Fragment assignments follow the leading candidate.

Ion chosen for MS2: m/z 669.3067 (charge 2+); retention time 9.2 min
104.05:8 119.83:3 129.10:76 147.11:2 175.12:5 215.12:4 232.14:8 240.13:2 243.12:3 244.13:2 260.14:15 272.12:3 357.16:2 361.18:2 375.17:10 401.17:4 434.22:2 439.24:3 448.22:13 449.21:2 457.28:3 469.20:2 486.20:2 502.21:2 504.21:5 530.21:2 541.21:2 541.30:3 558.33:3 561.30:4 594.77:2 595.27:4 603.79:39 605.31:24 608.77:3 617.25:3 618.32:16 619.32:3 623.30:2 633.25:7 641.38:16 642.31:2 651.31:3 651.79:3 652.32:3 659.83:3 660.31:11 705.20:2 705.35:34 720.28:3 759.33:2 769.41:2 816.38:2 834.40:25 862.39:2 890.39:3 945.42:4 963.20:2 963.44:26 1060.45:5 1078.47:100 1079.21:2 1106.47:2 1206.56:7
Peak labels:
104.05 imm M
175.12 y1
232.14 y2
243.12 b2-NH3
244.13 KD internal
260.14 b2
357.16 b3-H2O
361.18 y3
375.17 b3
448.22 y4
486.20 b4-H2O
502.21 KDEE internal
504.21 b4
561.30 y5
594.77 y11-H2O²⁺
595.27 y11-NH3²⁺
603.79 y11²⁺
618.32 y6
705.35 y7
816.38 y8-H2O
834.40 y8
890.39 b8
945.42 y9-H2O
963.44 y9
1060.45 y10-H2O
1078.47 y10
1106.47 b10
1206.56 y11
First choice: MKDEESGISEGR (99%)
Elemental formula: C52H88N16O23S
Calculated monoisotopic mass: 1336.5929 Da
Precursor error: +4.4 ppm
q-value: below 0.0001
From protein: Magnesium transporter MgtE (mgtE, Q72B32)
Residues: 1-12
Organism: Nitratidesulfovibrio vulgaris

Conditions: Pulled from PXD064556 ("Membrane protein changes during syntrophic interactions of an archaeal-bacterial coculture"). The study covers Nitratidesulfovibrio vulgaris str. Hildenborough and Methanococcus maripaludis S2. Experimental condition: material: whole cells; medium: CCMA medium, anaerobic, 37 °C; time: stationary phase. Digestion was done with trypsin. Instrument = Orbitrap Exploris 480; fragmentation = HCD.